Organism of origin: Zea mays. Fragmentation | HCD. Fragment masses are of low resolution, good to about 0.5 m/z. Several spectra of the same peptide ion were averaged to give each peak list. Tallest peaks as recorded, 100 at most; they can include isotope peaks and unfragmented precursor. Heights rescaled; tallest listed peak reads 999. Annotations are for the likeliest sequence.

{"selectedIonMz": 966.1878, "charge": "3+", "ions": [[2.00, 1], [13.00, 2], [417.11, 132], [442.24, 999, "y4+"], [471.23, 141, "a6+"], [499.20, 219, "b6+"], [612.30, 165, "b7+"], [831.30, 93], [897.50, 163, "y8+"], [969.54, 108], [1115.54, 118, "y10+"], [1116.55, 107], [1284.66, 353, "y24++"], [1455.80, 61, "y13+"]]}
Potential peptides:
#1 GSLAGLLPFGDANDIVLQM[Oxidation]ANEVLPVVK: 0.90
Calculated monoisotopic mass: 2895.5416 Da | Intensity explained: 83% | Bond coverage: 7 of 27